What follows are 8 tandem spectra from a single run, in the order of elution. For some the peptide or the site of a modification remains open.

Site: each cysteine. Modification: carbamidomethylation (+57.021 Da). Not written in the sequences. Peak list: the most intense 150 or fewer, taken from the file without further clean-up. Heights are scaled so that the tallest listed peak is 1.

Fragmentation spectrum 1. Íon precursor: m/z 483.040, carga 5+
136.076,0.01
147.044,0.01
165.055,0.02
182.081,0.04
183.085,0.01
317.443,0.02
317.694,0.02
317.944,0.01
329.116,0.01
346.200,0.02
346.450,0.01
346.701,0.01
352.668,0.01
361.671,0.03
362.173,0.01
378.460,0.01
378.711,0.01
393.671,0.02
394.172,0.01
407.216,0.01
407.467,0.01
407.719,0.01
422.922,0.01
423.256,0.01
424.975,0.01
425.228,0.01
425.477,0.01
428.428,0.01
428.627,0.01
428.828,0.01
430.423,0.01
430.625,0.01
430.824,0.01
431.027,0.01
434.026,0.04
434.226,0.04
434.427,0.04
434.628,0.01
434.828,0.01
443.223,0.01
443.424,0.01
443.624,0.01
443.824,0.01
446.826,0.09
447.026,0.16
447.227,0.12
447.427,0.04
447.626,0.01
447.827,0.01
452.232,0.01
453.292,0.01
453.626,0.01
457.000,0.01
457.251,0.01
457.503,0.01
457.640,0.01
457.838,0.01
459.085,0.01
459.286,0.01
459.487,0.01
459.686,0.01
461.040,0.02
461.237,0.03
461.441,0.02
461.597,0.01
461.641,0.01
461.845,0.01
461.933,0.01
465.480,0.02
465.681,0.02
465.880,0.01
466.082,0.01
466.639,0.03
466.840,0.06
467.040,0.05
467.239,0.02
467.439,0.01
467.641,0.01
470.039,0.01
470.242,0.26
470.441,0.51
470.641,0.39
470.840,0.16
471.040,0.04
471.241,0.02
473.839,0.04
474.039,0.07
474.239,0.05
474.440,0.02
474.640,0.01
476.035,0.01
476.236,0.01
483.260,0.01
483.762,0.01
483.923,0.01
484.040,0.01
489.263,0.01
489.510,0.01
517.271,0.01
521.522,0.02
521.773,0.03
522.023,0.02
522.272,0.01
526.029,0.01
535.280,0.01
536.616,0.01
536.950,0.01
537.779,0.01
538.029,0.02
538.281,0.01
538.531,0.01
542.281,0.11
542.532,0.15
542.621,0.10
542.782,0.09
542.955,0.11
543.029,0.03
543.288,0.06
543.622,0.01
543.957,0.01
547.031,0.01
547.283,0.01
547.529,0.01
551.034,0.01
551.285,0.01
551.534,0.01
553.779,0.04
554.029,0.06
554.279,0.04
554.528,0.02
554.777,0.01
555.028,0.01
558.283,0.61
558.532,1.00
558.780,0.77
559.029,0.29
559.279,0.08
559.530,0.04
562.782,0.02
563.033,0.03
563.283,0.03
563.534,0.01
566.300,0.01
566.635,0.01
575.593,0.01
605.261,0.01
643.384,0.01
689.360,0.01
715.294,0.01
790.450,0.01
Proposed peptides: {"RIVISRRRNDDEDAKEEM[+15.9949]Y": "60%"}
Annotated peaks: 136.076 (immonium Y), 182.081 (y1), 183.085 (y1 iso1), 329.116 (y2), 361.671 (y6-CH4SO++), 362.173 (y6-CH4SO++ iso1), 393.671 (y6++), 394.172 (y6++ iso1), 422.922 (b10+++), 423.256 (b10+++ iso1), 470.242 (precursor-CH4SO^5), 470.441 (precursor-CH4SO^5 iso1), 470.641 (precursor-CH4SO^5 iso2), 470.840 (precursor-CH4SO^5 iso3), 566.300 (b14+++), 566.635 (b14+++ iso1), 715.294 (y5)

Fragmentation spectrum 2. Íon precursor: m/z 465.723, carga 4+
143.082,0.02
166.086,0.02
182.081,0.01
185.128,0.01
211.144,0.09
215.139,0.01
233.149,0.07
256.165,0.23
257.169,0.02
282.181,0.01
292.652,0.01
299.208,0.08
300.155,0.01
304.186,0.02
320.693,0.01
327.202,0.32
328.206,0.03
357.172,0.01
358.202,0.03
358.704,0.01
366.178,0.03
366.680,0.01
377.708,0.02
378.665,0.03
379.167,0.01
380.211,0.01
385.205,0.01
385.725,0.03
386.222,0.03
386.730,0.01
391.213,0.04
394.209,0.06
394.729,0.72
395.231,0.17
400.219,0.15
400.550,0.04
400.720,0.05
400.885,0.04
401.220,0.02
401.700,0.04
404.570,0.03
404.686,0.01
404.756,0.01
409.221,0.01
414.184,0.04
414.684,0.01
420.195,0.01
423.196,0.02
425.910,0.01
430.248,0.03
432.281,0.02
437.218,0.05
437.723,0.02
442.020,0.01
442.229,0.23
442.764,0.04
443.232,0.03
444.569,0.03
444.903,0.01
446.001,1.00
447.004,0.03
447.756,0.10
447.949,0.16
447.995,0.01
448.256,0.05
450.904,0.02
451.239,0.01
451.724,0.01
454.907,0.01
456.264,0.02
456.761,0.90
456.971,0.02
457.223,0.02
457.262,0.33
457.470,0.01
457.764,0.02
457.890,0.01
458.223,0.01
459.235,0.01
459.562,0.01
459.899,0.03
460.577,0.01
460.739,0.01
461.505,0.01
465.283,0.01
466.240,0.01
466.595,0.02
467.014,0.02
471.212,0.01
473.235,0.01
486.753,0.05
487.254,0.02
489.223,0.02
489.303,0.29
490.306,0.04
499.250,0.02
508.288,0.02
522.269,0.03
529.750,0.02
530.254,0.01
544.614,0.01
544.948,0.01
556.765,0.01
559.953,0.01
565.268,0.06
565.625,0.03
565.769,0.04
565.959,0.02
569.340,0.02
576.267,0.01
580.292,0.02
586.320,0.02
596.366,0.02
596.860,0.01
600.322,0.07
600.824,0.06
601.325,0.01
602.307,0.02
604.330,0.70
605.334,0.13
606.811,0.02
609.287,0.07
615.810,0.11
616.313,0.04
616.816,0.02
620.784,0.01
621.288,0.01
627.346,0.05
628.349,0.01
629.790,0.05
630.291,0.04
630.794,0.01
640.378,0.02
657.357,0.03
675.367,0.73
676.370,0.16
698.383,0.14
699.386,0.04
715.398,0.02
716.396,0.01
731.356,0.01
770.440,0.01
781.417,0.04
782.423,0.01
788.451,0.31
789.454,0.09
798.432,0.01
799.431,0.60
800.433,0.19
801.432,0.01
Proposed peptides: {"RGMGSLEAM[+15.9949]AKGSETRY": "90%"}
Annotated peaks: 182.081 (y1), 292.652 (b6-H2O++), 357.172 (b7-H2O++), 366.178 (b7++), 366.680 (b7++ iso1), 401.700 (b8++), 420.195 (y11+++), 457.890 (y12+++), 458.223 (y12+++ iso1), 471.212 (b5-H2O), 489.223 (b5), 529.750 (y9++), 530.254 (y9++ iso1), 565.268 (y10++), 565.769 (y10++ iso1), 602.307 (b6), 620.784 (y11-H2O++), 621.288 (y11-H2O++ iso1), 629.790 (y11++), 630.291 (y11++ iso1), 630.794 (y11++ iso2), 731.356 (b7)

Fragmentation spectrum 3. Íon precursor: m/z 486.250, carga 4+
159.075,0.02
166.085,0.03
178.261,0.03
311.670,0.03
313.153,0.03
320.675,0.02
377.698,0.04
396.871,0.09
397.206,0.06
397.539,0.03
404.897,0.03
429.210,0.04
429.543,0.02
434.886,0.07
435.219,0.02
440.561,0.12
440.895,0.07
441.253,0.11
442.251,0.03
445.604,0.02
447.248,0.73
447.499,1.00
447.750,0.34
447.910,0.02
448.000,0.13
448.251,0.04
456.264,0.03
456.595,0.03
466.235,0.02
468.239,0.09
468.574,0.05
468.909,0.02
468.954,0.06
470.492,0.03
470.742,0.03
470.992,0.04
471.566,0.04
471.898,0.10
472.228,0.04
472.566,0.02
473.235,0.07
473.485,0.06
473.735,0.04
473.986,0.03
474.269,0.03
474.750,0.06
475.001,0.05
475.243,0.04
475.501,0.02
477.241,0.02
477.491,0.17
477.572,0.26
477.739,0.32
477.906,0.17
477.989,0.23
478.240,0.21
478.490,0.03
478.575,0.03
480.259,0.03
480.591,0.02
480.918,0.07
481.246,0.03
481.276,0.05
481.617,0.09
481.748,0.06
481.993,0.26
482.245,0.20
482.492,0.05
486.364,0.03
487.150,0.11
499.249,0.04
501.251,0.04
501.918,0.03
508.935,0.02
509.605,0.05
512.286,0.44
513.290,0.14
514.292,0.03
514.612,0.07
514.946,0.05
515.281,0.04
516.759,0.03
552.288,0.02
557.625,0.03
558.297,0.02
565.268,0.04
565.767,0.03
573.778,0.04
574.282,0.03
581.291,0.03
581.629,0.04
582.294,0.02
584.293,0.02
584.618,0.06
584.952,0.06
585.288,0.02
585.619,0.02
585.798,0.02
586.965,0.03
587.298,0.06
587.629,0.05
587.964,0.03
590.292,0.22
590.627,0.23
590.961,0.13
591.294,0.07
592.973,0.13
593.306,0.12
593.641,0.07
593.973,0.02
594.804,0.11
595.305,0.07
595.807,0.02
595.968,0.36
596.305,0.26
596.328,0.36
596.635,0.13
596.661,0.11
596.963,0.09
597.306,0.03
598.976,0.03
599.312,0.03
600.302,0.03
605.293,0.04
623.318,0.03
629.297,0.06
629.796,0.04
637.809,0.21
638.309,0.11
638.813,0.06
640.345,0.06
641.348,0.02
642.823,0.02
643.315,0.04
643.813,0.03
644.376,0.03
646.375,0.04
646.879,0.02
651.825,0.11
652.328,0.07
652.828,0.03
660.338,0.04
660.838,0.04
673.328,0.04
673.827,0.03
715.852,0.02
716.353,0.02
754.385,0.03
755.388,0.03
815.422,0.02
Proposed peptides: {"GVDEKKRYPDNQAKFF": "99%"}
Annotated peaks: 166.085 (y1), 313.153 (y2), 320.675 (y5++), 377.698 (y6++), 396.871 (b10+++), 397.206 (b10+++ iso1), 397.539 (b10+++ iso2), 434.886 (b11+++), 435.219 (b11+++ iso1), 441.253 (y3), 477.572 (b12+++), 477.906 (b12+++ iso1), 478.240 (b12+++ iso2), 478.575 (b12+++ iso3), 481.748 (precursor-H2O++++), 481.993 (precursor-NH3++++), 482.245 (precursor-NH3++++ iso1), 482.492 (precursor-NH3++++ iso2), 501.251 (b13+++), 512.286 (y4), 513.290 (y4 iso1), 514.292 (y4 iso2), 514.612 (y12+++), 514.946 (y12+++ iso1), 515.281 (y12+++ iso2), 557.625 (y13+++), 565.268 (y9++), 565.767 (y9++ iso1), 585.798 (b10-H2O++), 592.973 (b15+++), 593.306 (b15+++ iso1), 593.641 (b15+++ iso2), 593.973 (b15+++ iso3), 594.804 (b10++), 595.305 (b10++ iso1), 595.807 (b10++ iso2), 595.968 (y14+++), 596.305 (y14+++ iso1), 596.635 (y14+++ iso2), 623.318 (y5-NH3), 640.345 (y5), 641.348 (y5 iso1), 642.823 (b11-H2O++), 643.315 (y10++), 643.813 (y10++ iso1), 651.825 (b11++), 652.328 (b11++ iso1), 652.828 (b11++ iso2), 715.852 (b12++), 716.353 (b12++ iso1), 754.385 (y6), 755.388 (y6 iso1), 815.422 (b14++)

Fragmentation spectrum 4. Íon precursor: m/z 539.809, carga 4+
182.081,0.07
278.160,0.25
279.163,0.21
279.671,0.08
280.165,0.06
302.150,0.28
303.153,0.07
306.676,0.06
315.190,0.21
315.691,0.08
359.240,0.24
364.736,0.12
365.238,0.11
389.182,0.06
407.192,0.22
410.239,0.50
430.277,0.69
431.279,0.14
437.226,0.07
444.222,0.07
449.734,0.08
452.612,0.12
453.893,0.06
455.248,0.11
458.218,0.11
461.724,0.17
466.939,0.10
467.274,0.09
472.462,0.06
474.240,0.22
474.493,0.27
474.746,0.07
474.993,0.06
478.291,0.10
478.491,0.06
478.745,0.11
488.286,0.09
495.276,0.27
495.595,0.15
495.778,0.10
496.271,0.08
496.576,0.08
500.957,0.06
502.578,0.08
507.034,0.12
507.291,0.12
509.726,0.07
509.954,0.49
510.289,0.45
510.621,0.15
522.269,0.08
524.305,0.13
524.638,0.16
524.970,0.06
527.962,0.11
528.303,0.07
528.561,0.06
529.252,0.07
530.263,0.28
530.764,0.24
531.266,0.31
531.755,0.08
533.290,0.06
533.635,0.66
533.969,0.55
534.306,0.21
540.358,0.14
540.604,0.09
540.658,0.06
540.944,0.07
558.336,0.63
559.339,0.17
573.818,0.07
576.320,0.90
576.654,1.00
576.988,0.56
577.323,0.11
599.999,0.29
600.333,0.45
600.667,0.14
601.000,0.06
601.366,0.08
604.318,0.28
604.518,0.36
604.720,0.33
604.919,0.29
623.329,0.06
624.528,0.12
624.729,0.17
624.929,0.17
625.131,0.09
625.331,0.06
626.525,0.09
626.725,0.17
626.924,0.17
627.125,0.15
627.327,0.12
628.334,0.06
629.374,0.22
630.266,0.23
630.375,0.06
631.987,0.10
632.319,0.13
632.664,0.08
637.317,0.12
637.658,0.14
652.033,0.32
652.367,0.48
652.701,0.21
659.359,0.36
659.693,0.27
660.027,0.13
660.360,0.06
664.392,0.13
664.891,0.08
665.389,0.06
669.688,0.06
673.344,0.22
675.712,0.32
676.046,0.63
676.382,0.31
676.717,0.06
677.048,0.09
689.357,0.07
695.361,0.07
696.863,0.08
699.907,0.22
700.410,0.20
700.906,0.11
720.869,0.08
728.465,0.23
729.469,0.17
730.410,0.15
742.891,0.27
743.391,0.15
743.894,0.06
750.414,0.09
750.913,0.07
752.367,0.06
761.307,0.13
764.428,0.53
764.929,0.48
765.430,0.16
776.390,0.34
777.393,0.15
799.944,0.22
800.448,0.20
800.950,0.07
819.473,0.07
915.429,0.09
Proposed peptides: {"KTSLSKEVRGAAVAEAQARAL": "90%"}
Annotated peaks: 279.671 (y5++), 306.676 (y6-NH3++), 315.190 (y6++), 315.691 (y6++ iso1), 359.240 (y3), 410.239 (b12+++), 430.277 (y4), 431.279 (y4 iso1), 466.939 (b14+++), 467.274 (b14+++ iso1), 509.954 (b15+++), 510.289 (b15+++ iso1), 510.621 (b15+++ iso2), 533.635 (b16+++), 533.969 (b16+++ iso1), 534.306 (b16+++ iso2), 558.336 (y5), 559.339 (y5 iso1), 576.320 (b17+++), 576.654 (b17+++ iso1), 576.988 (b17+++ iso2), 577.323 (b17+++ iso3), 599.999 (b18+++), 600.333 (b18+++ iso1), 600.667 (b18+++ iso2), 601.000 (b18+++ iso3), 629.374 (y6), 630.375 (y6 iso1), 652.033 (b19+++), 652.367 (b19+++ iso1), 652.701 (b19+++ iso2), 664.392 (b13++), 664.891 (b13++ iso1), 665.389 (b13++ iso2), 675.712 (b20+++), 676.046 (b20+++ iso1), 676.382 (b20+++ iso2), 676.717 (b20+++ iso3), 699.907 (b14++), 700.410 (b14++ iso1), 700.906 (b14++ iso2), 764.428 (b15++), 764.929 (b15++ iso1), 765.430 (b15++ iso2), 799.944 (b16++), 800.448 (b16++ iso1), 800.950 (b16++ iso2)

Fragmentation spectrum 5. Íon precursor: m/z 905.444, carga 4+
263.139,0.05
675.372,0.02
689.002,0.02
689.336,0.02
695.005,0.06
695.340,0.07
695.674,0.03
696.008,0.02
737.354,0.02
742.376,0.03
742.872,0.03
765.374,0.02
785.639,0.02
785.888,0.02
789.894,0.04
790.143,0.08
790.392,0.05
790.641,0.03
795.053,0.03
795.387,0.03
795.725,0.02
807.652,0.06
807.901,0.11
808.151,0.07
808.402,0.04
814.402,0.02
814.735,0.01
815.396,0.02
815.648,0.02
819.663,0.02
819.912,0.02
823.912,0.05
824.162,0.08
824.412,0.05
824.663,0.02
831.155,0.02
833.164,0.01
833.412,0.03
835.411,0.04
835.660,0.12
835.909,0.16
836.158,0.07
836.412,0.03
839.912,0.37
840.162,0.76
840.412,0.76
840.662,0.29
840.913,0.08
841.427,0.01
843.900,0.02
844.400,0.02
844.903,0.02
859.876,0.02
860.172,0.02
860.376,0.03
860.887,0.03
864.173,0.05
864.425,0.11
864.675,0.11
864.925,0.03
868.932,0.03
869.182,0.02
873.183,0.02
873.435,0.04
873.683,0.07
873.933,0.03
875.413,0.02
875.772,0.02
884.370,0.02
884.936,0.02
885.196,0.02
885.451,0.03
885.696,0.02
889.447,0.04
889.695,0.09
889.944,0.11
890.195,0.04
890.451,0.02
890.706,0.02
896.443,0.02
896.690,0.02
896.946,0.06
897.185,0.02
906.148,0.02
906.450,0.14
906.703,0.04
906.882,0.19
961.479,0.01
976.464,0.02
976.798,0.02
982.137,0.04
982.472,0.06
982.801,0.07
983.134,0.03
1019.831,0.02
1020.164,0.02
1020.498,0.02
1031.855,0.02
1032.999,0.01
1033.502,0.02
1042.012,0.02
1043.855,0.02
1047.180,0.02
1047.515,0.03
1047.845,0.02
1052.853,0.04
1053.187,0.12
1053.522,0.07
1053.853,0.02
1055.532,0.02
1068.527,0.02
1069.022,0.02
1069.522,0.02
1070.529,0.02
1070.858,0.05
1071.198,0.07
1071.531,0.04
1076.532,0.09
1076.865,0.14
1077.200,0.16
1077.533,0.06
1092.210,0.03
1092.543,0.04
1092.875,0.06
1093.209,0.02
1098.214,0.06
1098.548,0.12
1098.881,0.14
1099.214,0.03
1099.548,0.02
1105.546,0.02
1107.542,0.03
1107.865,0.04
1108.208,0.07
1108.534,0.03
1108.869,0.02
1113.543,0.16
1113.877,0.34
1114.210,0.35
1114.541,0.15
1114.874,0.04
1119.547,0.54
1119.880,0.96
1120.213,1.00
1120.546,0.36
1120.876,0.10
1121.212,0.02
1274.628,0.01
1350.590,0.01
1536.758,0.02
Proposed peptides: {"EERQKQREQRDAERQDETKAIM[+15.9949]GDIVAEPF": "90%"}
Annotated peaks: 263.139 (y2), 675.372 (y6), 689.002 (y18+++), 689.336 (y18+++ iso1), 695.005 (b16+++), 695.340 (b16+++ iso1), 695.674 (b16+++ iso2), 696.008 (b16+++ iso3), 742.376 (b11++), 742.872 (b11++ iso1), 790.392 (y7), 814.402 (b19+++), 814.735 (b19+++ iso1), 833.412 (b13-H2O++), 873.183 (y29++++), 873.435 (y29++++ iso1), 873.683 (y29++++ iso2), 873.933 (y29++++ iso3), 875.772 (b21+++), 889.447 (precursor-CH4SO++++), 889.695 (precursor-CH4SO++++ iso1), 889.944 (precursor-CH4SO++++ iso2), 890.195 (precursor-CH4SO++++ iso3), 982.137 (b24+++), 982.472 (b24+++ iso1), 982.801 (b24+++ iso2), 983.134 (b24+++ iso3), 1019.831 (b25+++), 1020.164 (b25+++ iso1), 1020.498 (b25+++ iso2), 1032.999 (y18++), 1033.502 (y18++ iso1), 1042.012 (b16++), 1052.853 (b26+++), 1053.187 (b26+++ iso1), 1053.522 (b26+++ iso2), 1053.853 (b26+++ iso3), 1068.527 (y19++), 1069.022 (y19++ iso1), 1069.522 (y19++ iso2), 1076.532 (b27+++), 1076.865 (b27+++ iso1), 1077.200 (b27+++ iso2), 1077.533 (b27+++ iso3), 1107.542 (y10), 1119.547 (b28+++), 1119.880 (b28+++ iso1), 1120.213 (b28+++ iso2), 1120.546 (b28+++ iso3), 1536.758 (y14)

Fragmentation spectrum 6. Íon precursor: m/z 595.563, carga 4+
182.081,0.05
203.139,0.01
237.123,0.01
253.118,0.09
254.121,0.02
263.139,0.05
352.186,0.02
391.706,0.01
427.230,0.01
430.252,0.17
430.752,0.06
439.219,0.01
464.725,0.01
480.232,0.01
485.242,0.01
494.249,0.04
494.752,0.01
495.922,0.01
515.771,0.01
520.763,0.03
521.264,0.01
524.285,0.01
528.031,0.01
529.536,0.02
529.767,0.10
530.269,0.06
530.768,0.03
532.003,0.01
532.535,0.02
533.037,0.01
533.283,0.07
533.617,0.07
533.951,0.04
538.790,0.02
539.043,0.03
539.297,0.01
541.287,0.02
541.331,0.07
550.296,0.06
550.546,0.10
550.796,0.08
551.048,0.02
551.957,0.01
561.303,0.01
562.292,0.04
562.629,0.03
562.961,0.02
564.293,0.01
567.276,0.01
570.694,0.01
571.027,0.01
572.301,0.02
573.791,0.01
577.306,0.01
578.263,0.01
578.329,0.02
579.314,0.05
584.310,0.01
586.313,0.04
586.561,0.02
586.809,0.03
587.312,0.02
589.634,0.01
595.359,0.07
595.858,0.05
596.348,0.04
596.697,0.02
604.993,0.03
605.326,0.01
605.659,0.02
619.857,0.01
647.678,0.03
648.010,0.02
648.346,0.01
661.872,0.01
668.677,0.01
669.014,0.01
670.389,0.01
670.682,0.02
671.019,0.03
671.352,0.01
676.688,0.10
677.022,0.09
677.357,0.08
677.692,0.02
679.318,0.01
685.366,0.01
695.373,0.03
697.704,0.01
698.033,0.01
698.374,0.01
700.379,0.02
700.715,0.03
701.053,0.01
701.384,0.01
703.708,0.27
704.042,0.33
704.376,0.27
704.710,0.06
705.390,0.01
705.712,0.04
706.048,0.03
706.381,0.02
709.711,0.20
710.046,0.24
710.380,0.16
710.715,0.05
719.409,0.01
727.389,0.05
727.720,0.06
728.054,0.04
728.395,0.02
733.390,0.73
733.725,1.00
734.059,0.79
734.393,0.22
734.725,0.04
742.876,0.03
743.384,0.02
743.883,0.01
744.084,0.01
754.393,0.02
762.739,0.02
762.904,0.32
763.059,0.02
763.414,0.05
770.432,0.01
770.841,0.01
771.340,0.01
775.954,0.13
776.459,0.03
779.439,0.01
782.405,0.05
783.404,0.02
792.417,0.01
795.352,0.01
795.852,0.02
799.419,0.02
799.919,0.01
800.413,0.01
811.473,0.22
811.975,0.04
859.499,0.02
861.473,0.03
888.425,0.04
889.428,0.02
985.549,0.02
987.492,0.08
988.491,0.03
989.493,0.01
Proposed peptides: {"RDTGKHAVIIYDDLSKQSVAY": "90%"}
Annotated peaks: 182.081 (y1), 253.118 (y2), 254.121 (y2 iso1), 352.186 (y3), 391.706 (y7++), 439.219 (y4), 533.283 (b14+++), 533.617 (b14+++ iso1), 533.951 (b14+++ iso2), 562.292 (b15+++), 562.629 (b15+++ iso1), 562.961 (b15+++ iso2), 567.276 (y5), 604.993 (b16+++), 605.326 (b16+++ iso1), 605.659 (b16+++ iso2), 647.678 (b17+++), 648.010 (b17+++ iso1), 648.346 (b17+++ iso2), 676.688 (b18+++), 677.022 (b18+++ iso1), 677.357 (b18+++ iso2), 677.692 (b18+++ iso3), 685.366 (b12++), 695.373 (y6), 709.711 (b19+++), 710.046 (b19+++ iso1), 710.380 (b19+++ iso2), 710.715 (b19+++ iso3), 733.390 (b20+++), 733.725 (b20+++ iso1), 734.059 (b20+++ iso2), 734.393 (b20+++ iso3), 742.876 (b13++), 743.384 (b13++ iso1), 743.883 (b13++ iso2), 782.405 (y7), 783.404 (y7 iso1), 799.419 (b14++), 799.919 (b14++ iso1)

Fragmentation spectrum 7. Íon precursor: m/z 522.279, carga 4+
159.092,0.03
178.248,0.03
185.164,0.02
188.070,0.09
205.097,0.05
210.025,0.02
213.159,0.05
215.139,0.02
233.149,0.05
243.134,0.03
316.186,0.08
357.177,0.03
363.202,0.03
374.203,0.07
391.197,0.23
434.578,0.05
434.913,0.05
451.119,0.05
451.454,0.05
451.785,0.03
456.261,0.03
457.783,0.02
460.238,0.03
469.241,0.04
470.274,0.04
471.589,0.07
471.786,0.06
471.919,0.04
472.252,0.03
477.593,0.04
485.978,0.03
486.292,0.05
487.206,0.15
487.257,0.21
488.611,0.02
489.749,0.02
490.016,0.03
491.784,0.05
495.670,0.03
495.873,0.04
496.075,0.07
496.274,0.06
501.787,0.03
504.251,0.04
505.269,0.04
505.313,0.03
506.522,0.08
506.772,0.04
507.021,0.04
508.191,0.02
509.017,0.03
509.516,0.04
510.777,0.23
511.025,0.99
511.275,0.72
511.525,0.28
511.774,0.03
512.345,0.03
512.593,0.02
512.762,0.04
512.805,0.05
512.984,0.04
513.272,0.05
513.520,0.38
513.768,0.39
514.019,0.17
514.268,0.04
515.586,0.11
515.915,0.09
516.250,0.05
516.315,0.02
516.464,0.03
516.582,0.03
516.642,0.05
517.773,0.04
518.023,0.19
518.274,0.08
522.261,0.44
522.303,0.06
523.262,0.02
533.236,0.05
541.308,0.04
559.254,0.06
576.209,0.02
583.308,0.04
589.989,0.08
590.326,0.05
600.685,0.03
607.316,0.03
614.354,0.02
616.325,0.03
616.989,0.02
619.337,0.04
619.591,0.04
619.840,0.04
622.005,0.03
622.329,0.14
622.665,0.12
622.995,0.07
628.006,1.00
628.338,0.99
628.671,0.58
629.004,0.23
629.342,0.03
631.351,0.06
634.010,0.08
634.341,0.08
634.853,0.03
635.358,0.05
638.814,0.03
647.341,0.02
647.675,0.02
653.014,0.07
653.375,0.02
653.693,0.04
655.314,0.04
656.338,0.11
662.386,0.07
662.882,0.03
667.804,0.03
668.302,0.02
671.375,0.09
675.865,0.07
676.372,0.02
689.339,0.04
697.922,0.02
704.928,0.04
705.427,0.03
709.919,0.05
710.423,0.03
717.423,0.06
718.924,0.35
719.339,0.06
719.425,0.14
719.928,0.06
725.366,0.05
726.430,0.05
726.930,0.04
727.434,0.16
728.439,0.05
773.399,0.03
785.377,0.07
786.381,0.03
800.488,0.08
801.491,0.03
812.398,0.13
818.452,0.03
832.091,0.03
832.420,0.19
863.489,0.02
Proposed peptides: {"AREIADEIKNKLKEENW": "90%"}
Annotated peaks: 159.092 (immonium W), 205.097 (y1), 434.578 (y10+++), 434.913 (y10+++ iso1), 470.274 (b4), 477.593 (y11+++), 505.269 (b9-NH3++), 517.773 (precursor-H2O++++), 518.023 (precursor-NH3++++), 518.274 (precursor-NH3++++ iso1), 541.308 (b5), 589.989 (b15+++), 590.326 (b15+++ iso1), 628.006 (b16+++), 628.338 (a6), 629.342 (a6 iso1), 634.853 (b11++), 656.338 (b6), 773.399 (y12++), 785.377 (b7), 786.381 (b7 iso1)

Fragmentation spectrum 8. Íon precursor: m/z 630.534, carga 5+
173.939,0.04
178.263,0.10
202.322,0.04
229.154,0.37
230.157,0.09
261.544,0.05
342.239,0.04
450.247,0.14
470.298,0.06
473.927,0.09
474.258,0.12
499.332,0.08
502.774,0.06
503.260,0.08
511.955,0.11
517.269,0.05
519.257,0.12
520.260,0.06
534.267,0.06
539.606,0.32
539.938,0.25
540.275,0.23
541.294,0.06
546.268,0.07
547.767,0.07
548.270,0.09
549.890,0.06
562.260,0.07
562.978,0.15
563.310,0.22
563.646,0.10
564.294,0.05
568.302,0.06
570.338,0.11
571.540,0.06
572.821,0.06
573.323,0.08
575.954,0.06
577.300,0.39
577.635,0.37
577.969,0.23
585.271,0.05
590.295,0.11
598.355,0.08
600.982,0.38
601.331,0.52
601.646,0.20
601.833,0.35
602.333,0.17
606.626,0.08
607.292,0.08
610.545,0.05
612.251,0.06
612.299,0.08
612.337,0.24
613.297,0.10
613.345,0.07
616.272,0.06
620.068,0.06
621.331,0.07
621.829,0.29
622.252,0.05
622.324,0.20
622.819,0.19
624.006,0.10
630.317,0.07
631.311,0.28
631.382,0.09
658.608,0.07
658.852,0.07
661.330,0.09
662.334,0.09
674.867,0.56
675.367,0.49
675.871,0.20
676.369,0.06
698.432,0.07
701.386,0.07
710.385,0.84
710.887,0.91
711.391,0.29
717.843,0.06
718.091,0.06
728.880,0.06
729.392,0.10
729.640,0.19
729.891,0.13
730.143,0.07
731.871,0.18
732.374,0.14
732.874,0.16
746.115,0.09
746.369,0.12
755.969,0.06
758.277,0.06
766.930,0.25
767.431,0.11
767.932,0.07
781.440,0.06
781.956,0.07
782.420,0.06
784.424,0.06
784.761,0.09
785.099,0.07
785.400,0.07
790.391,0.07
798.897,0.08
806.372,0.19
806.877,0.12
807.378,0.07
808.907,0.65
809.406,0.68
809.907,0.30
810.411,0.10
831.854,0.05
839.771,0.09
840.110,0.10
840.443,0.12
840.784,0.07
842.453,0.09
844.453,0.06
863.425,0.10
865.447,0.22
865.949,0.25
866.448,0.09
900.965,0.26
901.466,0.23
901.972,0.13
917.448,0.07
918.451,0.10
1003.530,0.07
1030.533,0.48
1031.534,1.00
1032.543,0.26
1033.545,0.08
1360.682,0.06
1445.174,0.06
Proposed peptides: {"FSNAIRESVKSENPGIAFGEVGKVIGEKW": "90%"}
Annotated peaks: 450.247 (y12+++), 473.927 (y13+++), 474.258 (y13+++ iso1), 519.257 (y4), 520.260 (y4 iso1), 539.606 (b15+++), 539.938 (b15+++ iso1), 540.275 (b15+++ iso2), 562.978 (y16+++), 563.310 (y16+++ iso1), 563.646 (y16+++ iso2), 572.821 (y10++), 573.323 (y10++ iso1), 577.300 (b16+++), 577.635 (b16+++ iso1), 577.969 (b16+++ iso2), 600.982 (b17+++), 601.331 (y11++), 601.833 (y11++ iso1), 602.333 (y11++ iso2), 674.867 (y12++), 675.367 (y12++ iso1), 675.871 (y12++ iso2), 676.369 (y12++ iso3), 701.386 (y13-H2O++), 710.385 (y13++), 710.887 (y13++ iso1), 711.391 (y13++ iso2), 731.871 (b13++), 732.374 (b13++ iso1), 732.874 (b13++ iso2), 766.930 (y14++), 767.431 (y14++ iso1), 767.932 (y14++ iso2), 808.907 (b15++), 809.406 (b15++ iso1), 809.907 (b15++ iso2), 810.411 (b15++ iso3), 839.771 (b24+++), 840.110 (b24+++ iso1), 840.443 (b24+++ iso2), 840.784 (b24+++ iso3), 865.447 (b16++), 865.949 (b16++ iso1), 866.448 (b16++ iso2), 900.965 (b17++), 901.466 (b17++ iso1), 901.972 (b17++ iso2)

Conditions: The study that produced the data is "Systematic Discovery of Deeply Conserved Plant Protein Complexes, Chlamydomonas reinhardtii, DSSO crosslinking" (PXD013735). Derived from Chlamydomonas reinhardtii. Sample conditions: run type: fraction series; strain: UTEX 90; material: whole-cell native extract; treatment: DSSO crosslinking (0.5 mM, 1 hour); extract: size exclusion chromatography fraction of native extract; fraction: SEC fraction 15. The proteins had been digested by chymotrypsin. MS instrument: Orbitrap Fusion Lumos | fragmentation: CID.